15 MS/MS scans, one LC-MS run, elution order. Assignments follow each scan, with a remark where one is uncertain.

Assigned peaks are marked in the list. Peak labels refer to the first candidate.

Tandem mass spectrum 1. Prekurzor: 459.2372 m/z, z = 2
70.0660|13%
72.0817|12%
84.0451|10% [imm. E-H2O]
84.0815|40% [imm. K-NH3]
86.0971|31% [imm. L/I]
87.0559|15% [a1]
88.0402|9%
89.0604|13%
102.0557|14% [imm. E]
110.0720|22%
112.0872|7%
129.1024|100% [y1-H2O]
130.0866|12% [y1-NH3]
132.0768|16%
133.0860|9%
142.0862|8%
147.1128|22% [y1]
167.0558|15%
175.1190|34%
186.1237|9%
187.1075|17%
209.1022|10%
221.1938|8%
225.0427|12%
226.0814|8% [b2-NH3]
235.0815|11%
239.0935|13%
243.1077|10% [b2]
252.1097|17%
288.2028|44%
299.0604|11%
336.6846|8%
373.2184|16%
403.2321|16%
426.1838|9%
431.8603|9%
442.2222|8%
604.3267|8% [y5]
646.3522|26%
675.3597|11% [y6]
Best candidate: NQALEQSK, 85%
Chemical formula: C37H64N12O15; Calculated monoisotopic mass: 916.4614 Da; Precursor mass error: -1.7 ppm

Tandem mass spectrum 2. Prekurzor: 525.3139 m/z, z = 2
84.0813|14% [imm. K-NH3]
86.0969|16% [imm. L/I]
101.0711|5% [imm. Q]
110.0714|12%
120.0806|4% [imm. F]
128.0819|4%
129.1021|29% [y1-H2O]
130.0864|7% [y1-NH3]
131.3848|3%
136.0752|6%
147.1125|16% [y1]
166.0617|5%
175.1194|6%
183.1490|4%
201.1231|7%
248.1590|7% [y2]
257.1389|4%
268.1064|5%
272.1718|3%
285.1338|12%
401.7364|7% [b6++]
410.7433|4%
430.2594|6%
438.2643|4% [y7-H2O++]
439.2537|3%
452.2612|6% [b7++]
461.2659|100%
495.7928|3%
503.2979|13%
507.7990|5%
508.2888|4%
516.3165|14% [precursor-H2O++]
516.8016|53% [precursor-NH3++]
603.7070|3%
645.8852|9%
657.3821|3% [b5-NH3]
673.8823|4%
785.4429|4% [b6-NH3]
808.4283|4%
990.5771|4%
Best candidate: RRTLFQTK, 90%
Chemical formula: C46H80N16O12; Calculated monoisotopic mass: 1048.6142 Da; Precursor mass error: -0.9 ppm

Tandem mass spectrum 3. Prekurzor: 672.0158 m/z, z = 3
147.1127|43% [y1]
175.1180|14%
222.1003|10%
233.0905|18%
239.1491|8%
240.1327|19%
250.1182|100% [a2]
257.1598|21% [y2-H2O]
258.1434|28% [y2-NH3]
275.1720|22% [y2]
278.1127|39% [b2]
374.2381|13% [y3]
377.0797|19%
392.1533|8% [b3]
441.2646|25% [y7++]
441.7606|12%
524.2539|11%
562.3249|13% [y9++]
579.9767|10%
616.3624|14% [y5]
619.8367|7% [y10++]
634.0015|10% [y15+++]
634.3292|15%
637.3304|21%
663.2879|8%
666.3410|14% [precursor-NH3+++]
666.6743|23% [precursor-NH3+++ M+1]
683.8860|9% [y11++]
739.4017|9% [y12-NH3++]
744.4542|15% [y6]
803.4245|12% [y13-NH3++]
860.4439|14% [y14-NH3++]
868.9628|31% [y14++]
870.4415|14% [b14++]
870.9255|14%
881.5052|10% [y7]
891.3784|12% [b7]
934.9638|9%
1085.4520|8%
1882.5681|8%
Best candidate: NYNQQKDIEHKELVQK, 99%
Chemical formula: C87H140N26O29; Calculated monoisotopic mass: 2013.0280 Da; Precursor mass error: -1.2 ppm

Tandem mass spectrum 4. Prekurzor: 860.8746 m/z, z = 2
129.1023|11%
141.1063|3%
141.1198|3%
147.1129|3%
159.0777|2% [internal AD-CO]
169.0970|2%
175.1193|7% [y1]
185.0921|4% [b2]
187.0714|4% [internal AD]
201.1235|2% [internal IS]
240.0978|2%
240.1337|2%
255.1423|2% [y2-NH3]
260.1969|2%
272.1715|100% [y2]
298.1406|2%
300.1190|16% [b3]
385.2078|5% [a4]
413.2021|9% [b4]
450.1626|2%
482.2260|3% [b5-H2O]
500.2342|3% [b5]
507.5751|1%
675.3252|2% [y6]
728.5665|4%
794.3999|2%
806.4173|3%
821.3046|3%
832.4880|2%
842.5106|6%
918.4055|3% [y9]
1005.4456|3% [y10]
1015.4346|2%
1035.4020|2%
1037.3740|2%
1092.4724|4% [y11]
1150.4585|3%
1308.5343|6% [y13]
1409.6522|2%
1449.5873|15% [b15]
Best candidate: (+42.01)-AADISESSGADCKGDPR, 99%
Chemical formula: C67H109N21O30S; Calculated monoisotopic mass: 1719.7370 Da; Precursor mass error: -1.4 ppm

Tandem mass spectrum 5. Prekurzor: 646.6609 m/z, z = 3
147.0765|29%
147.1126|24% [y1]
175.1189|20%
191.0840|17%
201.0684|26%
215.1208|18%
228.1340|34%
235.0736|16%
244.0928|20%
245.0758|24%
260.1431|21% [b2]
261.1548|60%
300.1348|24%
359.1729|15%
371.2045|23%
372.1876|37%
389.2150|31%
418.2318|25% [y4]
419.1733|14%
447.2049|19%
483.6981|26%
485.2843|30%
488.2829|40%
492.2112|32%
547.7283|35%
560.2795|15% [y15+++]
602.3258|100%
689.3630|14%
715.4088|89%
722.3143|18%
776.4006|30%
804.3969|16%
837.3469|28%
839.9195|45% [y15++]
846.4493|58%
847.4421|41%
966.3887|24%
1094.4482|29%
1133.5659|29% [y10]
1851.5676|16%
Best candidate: KMPCVFVTEVKEEPSSK, 90%
Chemical formula: C85H140N20O27S2; Calculated monoisotopic mass: 1936.9638 Da; Precursor mass error: -1.5 ppm
Apparently also in the isolation window: M(+15.99)SMKEVDEQMLNVQNK, 3+, precursor 647.30. Ions: b2 235.0736, y2 261.1548, y3 389.2150, y4 488.2829, y5 602.3258, y6 715.4088, b7 837.3469, y7 846.4493, b8 966.3887, b9 1094.4482

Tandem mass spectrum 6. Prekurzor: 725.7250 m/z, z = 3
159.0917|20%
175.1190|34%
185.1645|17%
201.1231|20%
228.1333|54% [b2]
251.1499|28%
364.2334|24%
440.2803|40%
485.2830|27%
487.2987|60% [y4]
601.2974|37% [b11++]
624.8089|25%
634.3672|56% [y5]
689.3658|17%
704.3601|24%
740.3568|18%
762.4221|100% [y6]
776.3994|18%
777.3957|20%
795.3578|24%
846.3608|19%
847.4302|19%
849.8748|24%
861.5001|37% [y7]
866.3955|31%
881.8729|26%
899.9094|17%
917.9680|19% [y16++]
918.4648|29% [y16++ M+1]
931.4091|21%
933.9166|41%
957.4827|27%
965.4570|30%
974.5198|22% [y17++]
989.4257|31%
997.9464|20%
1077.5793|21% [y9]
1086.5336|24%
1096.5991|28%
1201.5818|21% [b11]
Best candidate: VQLKQEDGSLCLVQFPSRK, 90%
Chemical formula: C95H159N27O29S; Calculated monoisotopic mass: 2174.1518 Da; Precursor mass error: +0.6 ppm

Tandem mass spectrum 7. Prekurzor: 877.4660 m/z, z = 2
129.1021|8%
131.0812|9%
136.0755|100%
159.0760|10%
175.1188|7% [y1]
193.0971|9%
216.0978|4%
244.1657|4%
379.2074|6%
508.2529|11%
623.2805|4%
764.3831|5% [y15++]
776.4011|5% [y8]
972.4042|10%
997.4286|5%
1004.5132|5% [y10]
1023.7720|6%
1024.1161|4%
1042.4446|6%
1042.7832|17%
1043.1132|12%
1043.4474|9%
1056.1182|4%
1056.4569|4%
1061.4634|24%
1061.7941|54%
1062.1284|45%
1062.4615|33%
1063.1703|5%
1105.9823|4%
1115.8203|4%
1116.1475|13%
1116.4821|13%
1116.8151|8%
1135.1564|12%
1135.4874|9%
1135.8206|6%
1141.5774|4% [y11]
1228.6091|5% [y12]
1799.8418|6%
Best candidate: LIEGLSHEVIVSAACGR, 90%
Chemical formula: C75H128N22O24S; Calculated monoisotopic mass: 1752.9193 Da; Precursor mass error: -1.0 ppm
Apparently also in the isolation window: TGYGGGFNERENVEYIEREESDGEYDEFGR, 4+, precursor 876.63. Ions: b2 159.0760, y3 379.2074, y4 508.2529, y5 623.2805, y8 972.4042

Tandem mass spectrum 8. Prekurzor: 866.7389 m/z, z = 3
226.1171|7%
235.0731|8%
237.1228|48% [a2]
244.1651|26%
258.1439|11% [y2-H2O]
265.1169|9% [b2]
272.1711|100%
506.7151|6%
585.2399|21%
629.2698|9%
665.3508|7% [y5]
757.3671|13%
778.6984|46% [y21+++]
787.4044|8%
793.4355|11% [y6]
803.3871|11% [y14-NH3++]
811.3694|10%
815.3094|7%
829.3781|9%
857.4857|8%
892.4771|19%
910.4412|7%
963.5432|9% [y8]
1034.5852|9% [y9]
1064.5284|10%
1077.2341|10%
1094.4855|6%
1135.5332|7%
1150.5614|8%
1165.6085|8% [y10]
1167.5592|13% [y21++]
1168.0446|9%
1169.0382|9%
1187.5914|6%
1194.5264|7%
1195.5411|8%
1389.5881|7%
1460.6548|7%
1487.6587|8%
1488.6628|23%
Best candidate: TYPGVM(+15.99)HSSCPQEMAAVKEFLEK, 70%; TYPGVMHSSCPQEM(+15.99)AAVKEFLEK, 15%

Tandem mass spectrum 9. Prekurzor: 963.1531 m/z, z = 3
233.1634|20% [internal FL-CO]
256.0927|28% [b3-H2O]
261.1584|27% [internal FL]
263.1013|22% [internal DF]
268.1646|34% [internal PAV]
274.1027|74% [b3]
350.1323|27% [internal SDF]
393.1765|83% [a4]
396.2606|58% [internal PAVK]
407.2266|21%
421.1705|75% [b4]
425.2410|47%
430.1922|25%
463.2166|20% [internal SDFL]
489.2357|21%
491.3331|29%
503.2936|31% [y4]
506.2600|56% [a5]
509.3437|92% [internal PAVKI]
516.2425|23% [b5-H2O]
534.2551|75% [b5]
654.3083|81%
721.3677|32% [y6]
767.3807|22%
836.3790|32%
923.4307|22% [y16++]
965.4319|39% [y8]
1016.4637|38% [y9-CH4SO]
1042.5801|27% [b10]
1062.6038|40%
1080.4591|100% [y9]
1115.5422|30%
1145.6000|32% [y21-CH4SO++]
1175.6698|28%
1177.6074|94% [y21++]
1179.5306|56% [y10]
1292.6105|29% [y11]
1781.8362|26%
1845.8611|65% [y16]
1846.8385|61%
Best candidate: ASDFLPAVKIPQQAELVDEDAM(+15.99)SQIR, 90%
Chemical formula: C125H203N33O43S; Calculated monoisotopic mass: 2886.4433 Da; Precursor mass error: -2.0 ppm

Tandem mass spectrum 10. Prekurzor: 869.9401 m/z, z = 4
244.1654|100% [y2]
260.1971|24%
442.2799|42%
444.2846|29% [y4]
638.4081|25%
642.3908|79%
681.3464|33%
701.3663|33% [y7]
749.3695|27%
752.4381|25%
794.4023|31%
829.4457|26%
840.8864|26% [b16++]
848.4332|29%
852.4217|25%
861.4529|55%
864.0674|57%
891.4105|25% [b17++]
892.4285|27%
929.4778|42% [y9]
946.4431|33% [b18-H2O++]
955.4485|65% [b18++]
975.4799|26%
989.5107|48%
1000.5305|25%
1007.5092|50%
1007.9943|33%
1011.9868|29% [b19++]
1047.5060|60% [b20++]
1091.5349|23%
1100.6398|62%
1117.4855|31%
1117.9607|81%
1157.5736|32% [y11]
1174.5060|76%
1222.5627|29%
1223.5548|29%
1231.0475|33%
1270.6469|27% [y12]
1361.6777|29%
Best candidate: STFSAHLAHGLAEDENTQIALLDIDICGPSIPK, 90%
Chemical formula: C152H242N40O51S; Calculated monoisotopic mass: 3475.7293 Da; Precursor mass error: +0.6 ppm

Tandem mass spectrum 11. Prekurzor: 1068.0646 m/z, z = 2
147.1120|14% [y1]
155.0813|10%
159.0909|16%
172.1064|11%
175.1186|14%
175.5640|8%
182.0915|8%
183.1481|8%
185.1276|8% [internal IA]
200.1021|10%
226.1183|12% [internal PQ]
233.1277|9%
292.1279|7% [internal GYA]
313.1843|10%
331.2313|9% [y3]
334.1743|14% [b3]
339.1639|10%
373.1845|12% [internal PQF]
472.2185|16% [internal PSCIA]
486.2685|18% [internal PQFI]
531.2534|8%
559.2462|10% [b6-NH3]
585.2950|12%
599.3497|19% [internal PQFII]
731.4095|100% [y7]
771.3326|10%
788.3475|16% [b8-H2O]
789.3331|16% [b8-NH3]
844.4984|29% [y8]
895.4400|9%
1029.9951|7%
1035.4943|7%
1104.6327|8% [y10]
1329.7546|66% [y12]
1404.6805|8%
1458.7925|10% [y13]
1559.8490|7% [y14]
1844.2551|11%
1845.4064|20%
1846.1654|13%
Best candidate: LGYAGNTEPQFIIPSCIAIK, 90%
Chemical formula: C98H155N23O28S; Calculated monoisotopic mass: 2134.1133 Da; Precursor mass error: +0.6 ppm

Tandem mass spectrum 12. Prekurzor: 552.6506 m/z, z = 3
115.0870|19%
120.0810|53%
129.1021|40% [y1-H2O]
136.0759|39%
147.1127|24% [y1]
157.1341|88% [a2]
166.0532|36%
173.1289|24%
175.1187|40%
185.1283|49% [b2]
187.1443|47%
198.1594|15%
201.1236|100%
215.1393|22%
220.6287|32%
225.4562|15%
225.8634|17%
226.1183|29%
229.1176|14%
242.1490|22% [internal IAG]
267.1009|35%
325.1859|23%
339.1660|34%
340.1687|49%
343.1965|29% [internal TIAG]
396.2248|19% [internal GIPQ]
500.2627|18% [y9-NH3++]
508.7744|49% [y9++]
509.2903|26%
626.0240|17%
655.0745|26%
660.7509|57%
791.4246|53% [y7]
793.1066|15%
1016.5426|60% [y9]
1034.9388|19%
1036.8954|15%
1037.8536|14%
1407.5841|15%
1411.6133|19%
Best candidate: AITIAGIPQSIIECVK, 90%
Chemical formula: C74H130N18O22S; Calculated monoisotopic mass: 1654.9328 Da; Precursor mass error: -1.7 ppm

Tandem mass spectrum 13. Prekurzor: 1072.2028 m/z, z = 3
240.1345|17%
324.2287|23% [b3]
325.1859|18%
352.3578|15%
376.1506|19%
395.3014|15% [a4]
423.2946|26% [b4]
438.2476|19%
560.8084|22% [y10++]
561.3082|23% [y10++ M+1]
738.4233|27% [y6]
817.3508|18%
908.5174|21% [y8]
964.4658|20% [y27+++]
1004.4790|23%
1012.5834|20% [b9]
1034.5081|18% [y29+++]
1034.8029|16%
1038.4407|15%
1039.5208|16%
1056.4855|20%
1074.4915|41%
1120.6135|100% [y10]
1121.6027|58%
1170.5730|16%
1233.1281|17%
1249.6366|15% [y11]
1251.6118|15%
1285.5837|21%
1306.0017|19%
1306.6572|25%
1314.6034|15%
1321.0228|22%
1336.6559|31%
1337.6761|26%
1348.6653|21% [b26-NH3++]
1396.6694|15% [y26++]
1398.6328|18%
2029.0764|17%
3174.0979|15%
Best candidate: LPLVVEDFVKDSGACFSASEPDAVHVVLDR, 60%

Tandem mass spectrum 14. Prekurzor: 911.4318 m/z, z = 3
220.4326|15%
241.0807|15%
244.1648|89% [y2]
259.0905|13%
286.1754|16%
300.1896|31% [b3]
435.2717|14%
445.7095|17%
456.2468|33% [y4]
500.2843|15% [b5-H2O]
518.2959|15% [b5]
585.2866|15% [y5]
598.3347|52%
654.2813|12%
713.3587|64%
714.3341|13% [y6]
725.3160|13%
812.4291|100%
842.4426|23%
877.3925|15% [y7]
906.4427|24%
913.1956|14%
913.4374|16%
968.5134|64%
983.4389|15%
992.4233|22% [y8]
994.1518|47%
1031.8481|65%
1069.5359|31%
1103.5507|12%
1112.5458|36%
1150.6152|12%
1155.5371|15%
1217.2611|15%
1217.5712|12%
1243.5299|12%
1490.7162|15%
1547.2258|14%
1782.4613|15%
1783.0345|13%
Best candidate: SVLFAVASALVNCTNSYDYEEPDPK, 90%
Chemical formula: C121H182N28O42S; Calculated monoisotopic mass: 2731.2687 Da; Precursor mass error: +1.8 ppm

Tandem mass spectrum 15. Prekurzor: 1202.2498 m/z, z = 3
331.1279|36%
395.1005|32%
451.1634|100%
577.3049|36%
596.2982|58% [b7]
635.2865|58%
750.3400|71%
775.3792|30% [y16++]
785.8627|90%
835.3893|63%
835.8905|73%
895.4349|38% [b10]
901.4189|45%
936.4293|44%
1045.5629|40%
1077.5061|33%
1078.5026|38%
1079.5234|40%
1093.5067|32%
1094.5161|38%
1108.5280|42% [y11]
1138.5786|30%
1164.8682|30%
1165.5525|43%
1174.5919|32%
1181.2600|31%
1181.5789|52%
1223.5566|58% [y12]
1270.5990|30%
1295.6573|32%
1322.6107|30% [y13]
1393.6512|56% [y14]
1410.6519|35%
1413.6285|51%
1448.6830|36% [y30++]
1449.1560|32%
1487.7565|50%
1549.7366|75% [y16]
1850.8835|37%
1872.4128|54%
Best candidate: LPGEGAALADACEAMVAVMAALGVAVDGGKDSLSM(+15.99)AAR, 60%

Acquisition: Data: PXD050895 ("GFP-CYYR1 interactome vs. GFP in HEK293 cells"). Taxonomy: Homo sapiens. Sample details: strain: HEK293; material: cell lysate; extract: GFP-Trap affinity pull-down. Digestion was done with trypsin. Instrument: Q Exactive HF-X; fragmentation: HCD.